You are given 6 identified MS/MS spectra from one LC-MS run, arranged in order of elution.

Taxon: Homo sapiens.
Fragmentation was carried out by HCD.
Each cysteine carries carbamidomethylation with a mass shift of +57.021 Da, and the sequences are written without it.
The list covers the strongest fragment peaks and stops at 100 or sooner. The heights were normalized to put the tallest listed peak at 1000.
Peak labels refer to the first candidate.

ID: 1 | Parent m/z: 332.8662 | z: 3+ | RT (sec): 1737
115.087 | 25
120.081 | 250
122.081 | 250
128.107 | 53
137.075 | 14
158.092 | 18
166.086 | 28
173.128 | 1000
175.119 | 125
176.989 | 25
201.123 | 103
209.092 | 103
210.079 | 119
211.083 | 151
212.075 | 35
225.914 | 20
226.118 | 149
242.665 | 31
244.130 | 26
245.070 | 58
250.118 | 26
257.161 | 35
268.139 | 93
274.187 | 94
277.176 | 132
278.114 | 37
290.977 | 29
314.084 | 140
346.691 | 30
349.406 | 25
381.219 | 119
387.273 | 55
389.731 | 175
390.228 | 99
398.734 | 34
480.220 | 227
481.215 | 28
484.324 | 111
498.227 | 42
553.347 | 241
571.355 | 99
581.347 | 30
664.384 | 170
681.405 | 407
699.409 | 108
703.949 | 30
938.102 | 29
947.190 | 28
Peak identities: y1+ = 175.119 | y2+ = 274.187 | y3+ = 387.273 | y4+ = 484.324 | y4++ = 242.665 | y5+ = 571.355 | y6+ = 699.409 | y7++ = 398.734 | b2+ = 201.123 | y1-NH3+ = 158.092 | y2-NH3+ = 257.161 | y5-H2O+ = 553.347 | y5-H2O++ = 277.176 | y6-H2O+ = 681.405 | y7-H2O++ = 389.731 | y7-NH3++ = 390.228 | a2+ = 173.128 | PQ internal = 226.118
Candidate peptides:
1) SLPQSPIVR - 0.99
Molecular formula: C44H77N13O13; Calculated mass: 995.5764 Da; Precursor error: +0.4 ppm; Source protein: Glycosylated lysosomal membrane protein (GLMP, Q8WWB7)

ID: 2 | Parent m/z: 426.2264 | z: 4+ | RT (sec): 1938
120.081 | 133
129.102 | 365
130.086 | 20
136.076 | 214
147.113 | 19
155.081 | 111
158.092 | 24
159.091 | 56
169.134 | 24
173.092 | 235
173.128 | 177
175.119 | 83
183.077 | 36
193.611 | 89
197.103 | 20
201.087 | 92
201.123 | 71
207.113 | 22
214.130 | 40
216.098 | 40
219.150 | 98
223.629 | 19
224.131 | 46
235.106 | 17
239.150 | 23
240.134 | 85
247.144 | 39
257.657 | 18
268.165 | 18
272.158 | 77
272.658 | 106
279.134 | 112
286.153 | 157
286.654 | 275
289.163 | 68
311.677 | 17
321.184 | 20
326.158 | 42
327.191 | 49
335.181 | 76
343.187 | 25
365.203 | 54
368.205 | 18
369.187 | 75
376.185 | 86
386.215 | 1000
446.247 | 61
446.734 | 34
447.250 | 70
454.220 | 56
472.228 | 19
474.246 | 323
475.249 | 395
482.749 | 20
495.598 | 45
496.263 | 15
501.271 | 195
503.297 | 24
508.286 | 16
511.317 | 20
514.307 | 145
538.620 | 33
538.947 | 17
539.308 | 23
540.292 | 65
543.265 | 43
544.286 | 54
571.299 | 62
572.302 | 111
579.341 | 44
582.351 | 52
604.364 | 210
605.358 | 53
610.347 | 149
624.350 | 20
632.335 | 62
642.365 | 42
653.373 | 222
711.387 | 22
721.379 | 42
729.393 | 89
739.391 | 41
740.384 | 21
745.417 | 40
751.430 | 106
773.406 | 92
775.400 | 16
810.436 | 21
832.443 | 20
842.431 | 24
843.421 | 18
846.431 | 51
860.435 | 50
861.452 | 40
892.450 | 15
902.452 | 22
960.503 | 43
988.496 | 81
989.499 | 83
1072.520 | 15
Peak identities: y1+ = 175.119 | y3+ = 289.163 | y4+ = 386.215 | y4++ = 193.611 | y5+ = 514.307 | y5++ = 257.657 | y6+ = 642.365 | y7+ = 729.393 | y7++ = 365.203 | y8+ = 892.450 | y8++ = 446.734 | y13+++ = 501.271 | y14+++ = 544.286 | b2+ = 201.087 | b4+ = 543.265 | b6+ = 739.391 | b7+ = 810.436 | y1-NH3+ = 158.092 | y2-H2O+ = 214.130 | y4-H2O+ = 368.205 | y4-NH3+ = 369.187 | y7-H2O+ = 711.387 | y11-H2O++ = 571.299 | b2-H2O+ = 183.077 | b6-H2O+ = 721.379 | a2+ = 173.092 | PVA internal = 268.165 | Q(+0.98)WR internal = 472.228 | WRPV internal = 539.308 | Imm-Y = 136.076 | Imm-W = 159.091
Candidate peptides:
1) AQ(+0.98)WRPVAYSQKPGGR - 0.99
Molecular formula: C76H116N24O21; Calculated mass: 1700.8747 Da; Precursor error: +1.1 ppm; Source protein: Glycosylated lysosomal membrane protein (GLMP, Q8WWB7)

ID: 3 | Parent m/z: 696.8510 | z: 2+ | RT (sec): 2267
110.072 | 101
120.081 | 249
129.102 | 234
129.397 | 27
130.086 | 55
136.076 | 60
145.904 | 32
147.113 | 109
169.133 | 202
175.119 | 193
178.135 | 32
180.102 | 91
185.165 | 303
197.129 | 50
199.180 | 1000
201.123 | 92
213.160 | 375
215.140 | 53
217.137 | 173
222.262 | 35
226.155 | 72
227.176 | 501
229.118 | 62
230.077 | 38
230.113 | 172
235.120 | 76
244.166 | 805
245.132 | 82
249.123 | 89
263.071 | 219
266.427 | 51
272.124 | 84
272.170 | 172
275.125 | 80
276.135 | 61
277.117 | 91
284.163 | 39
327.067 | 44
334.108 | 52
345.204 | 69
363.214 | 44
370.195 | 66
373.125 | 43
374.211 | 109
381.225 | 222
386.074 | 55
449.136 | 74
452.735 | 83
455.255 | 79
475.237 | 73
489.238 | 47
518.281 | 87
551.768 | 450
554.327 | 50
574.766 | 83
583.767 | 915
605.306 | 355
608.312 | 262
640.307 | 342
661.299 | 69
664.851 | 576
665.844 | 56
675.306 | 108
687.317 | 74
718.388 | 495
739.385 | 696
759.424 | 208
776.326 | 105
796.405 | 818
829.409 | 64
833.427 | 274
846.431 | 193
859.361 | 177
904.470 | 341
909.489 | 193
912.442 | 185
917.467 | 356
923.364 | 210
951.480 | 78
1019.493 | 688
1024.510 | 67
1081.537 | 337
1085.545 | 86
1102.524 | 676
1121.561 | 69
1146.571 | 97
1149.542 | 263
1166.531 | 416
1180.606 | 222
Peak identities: y1+ = 147.113 | y2+ = 244.166 | y3+ = 381.225 | y4+ = 518.281 | y5+ = 605.306 | y7+ = 833.427 | y8+ = 904.470 | y8++ = 452.735 | y9+ = 1019.493 | y10+ = 1166.531 | y10++ = 583.767 | y11++ = 640.307 | b2+ = 227.176 | b3+ = 374.211 | b4+ = 489.238 | b6+ = 675.306 | b10+ = 1149.542 | y1-H2O+ = 129.102 | y1-NH3+ = 130.086 | y2-H2O+ = 226.155 | y3-H2O+ = 363.214 | y10-CH4SO+ = 1102.524 | y10-CH4SO++ = 551.768 | y10-H2O++ = 574.766 | y11-CH4SO++ = 608.312 | b10-CH4SO+ = 1085.545 | a2+ = 199.180 | precursor-CH4SO++ = 664.851 | LS internal = 201.123 | DL internal = 229.118 | HP internal = 235.120 | M(+15.99)D internal = 263.071 | HH internal = 275.125 | M(+15.99)DA internal = 334.108 | M(+15.99)DAD internal = 449.136 | Imm-H = 110.072
Candidate peptides:
1) IIM(+15.99)DADLSHHPK - 0.99
Molecular formula: C60H97N17O19S; Calculated mass: 1391.6867 Da; Precursor error: +0.5 ppm; Source protein: Dolichol-phosphate mannosyltransferase subunit 1 (DPM1, O60762)

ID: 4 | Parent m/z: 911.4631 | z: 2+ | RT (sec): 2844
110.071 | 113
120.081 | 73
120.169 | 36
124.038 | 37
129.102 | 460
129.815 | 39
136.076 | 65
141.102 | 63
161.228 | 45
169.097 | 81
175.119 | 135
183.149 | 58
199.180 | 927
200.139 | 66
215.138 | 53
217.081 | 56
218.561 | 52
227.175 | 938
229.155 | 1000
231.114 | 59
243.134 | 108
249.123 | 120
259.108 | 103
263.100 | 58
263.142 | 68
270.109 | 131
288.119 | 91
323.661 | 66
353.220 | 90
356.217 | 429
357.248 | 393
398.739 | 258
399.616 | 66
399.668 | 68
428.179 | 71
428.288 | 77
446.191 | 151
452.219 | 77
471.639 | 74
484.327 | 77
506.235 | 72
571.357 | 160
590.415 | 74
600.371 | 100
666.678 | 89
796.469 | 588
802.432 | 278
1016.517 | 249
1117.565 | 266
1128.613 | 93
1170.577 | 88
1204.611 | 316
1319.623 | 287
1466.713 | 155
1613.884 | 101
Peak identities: y2+ = 229.155 | y3+ = 357.248 | y4+ = 428.288 | y6+ = 600.371 | y8+ = 802.432 | y10+ = 1016.517 | y11+ = 1117.565 | y12+ = 1204.611 | y13+ = 1319.623 | y14+ = 1466.713 | b2+ = 227.175 | b3+ = 356.217 | a2+ = 199.180 | AK internal = 200.139 | LE-CO internal = 215.138 | TN(+0.98) internal = 217.081 | LE internal = 243.134 | FD internal = 263.100 | DTA-H2O internal = 270.109 | DTA internal = 288.119 | Imm-F = 120.081
Candidate peptides:
1) LLEFDSTN(+0.98)VSDTAAKPL - 0.99
Molecular formula: C80H128N18O30; Calculated mass: 1820.9044 Da; Precursor error: +4.0 ppm; Source protein: Glycosylated lysosomal membrane protein (GLMP, Q8WWB7)

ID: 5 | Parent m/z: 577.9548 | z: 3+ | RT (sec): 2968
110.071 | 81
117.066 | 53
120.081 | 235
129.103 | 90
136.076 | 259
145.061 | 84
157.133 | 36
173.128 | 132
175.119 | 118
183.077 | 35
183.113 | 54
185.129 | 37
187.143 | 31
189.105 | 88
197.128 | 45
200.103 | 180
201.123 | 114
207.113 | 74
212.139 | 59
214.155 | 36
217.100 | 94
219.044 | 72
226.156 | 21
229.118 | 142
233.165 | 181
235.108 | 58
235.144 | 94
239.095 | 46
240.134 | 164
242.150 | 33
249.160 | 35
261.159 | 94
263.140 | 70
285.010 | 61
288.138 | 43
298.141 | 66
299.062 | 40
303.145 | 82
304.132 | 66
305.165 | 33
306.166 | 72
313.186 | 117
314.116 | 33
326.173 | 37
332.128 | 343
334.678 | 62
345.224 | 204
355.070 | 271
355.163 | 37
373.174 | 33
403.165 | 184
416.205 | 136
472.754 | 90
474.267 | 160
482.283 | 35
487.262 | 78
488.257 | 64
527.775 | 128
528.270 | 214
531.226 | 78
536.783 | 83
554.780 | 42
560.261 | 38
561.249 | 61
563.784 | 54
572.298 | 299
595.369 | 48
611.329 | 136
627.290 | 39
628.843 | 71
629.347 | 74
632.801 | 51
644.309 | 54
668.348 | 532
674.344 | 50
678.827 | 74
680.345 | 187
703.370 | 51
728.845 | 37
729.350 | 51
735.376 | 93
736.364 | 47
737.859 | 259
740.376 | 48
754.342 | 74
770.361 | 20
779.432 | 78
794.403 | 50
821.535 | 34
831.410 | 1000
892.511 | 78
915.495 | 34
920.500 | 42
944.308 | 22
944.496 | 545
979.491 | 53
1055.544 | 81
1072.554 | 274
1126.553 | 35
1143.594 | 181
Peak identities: y1+ = 175.119 | y3+ = 345.224 | y4+ = 474.267 | y5+ = 611.329 | y5++ = 306.166 | y6+ = 668.348 | y6++ = 334.678 | y7+ = 831.410 | y7++ = 416.205 | y8+ = 944.496 | y8++ = 472.754 | y9+ = 1072.554 | y9++ = 536.783 | y10+ = 1143.594 | y10++ = 572.298 | y11++ = 628.843 | b2+ = 201.123 | y9-H2O++ = 527.775 | y9-NH3++ = 528.270 | y10-NH3+ = 1126.553 | y10-NH3++ = 563.784 | b2-H2O+ = 183.113 | b3-H2O+ = 298.141 | b7-H2O+ = 770.361 | a2+ = 173.128 | LA-CO internal = 157.133 | LA internal = 185.129 | AQ internal = 200.103 | QI-CO internal = 214.155 | LD internal = 229.118 | QI internal = 242.150 | LAQ internal = 313.186 | Imm-H = 110.071 | Imm-Y = 136.076 | y11++ isotope = 629.347
Candidate peptides:
1) SLDCLAQIYGHEGLR - 0.99
Molecular formula: C74H118N22O24S; Calculated mass: 1730.8410 Da; Precursor error: +0.9 ppm; Source protein: Mitochondrial basic amino acids transporter (SLC25A29, Q8N8R3)

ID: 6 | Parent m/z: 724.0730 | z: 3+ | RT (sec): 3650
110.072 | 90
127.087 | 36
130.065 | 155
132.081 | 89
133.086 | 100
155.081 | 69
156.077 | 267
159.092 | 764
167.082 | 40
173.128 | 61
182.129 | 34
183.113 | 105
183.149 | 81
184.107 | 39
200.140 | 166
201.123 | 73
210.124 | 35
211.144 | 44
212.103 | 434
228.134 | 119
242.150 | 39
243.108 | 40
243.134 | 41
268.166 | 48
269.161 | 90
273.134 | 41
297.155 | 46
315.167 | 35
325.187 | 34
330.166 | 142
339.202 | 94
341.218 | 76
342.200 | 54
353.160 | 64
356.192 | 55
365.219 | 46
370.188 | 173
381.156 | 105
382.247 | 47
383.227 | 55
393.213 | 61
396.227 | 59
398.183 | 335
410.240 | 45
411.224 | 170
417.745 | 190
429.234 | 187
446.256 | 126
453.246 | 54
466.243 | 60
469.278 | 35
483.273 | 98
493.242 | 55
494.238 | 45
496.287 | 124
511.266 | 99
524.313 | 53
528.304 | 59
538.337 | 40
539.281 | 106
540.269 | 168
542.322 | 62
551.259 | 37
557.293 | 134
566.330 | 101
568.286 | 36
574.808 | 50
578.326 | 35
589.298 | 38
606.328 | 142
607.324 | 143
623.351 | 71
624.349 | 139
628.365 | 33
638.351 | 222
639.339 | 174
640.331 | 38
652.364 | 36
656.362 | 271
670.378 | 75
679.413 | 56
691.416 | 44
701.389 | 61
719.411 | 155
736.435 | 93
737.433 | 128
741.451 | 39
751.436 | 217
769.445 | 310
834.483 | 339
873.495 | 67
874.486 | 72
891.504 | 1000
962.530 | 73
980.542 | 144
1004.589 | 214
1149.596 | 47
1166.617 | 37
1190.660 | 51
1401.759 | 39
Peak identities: y1+ = 156.077 | y2+ = 269.161 | y3+ = 382.247 | y4+ = 496.287 | y5+ = 624.349 | y6+ = 737.433 | y7+ = 834.483 | y7++ = 417.745 | y8+ = 891.504 | y8++ = 446.256 | y9+ = 1004.589 | y10+ = 1190.660 | y12+ = 1401.759 | y12++ = 701.389 | b2+ = 228.134 | b3+ = 315.167 | b5+ = 557.293 | b6+ = 656.362 | b7+ = 769.445 | b9+ = 980.542 | b10+ = 1166.617 | y5-NH3+ = 607.324 | y8-NH3+ = 874.486 | b2-H2O+ = 210.124 | b3-H2O+ = 297.155 | b4-H2O+ = 410.240 | b4-NH3+ = 411.224 | b5-H2O+ = 539.281 | b5-NH3+ = 540.269 | b6-H2O+ = 638.351 | b6-NH3+ = 639.339 | b7-H2O+ = 751.436 | b9-H2O+ = 962.530 | b10-NH3+ = 1149.596 | a2+ = 200.140 | a6+ = 628.365 | a7+ = 741.451 | GP-CO internal = 127.087 | GP internal = 155.081 | SL-CO internal = 173.128 | SL-H2O internal = 183.113 | IP-CO internal = 183.149 | PN-CO internal = 184.107 | SL internal = 201.123 | IP internal = 211.144 | PN internal = 212.103 | LQ internal = 242.150 | QN internal = 243.108 | LE internal = 243.134 | LGP internal = 268.166 | IPN internal = 325.187 | SLE internal = 330.166 | PLQ internal = 339.202 | NLL internal = 341.218 | LEV internal = 342.200 | LQN internal = 356.192 | GPLQ internal = 396.227 | PNW internal = 398.183 | VSLE internal = 429.234 | PLQN internal = 453.246 | LQNL internal = 469.278 | IPNW internal = 511.266 | PLQNL internal = 566.330 | PNWLG internal = 568.286 | PLQNLL internal = 679.413 | Imm-H = 110.072 | Imm-W = 159.092
Candidate peptides:
1) QVSLEVIPNWLGPLQNLLH - 0.99
Molecular formula: C101H160N26O27; Calculated mass: 2169.1946 Da; Precursor error: +1.2 ppm; Source protein: Glycosylated lysosomal membrane protein (GLMP, Q8WWB7)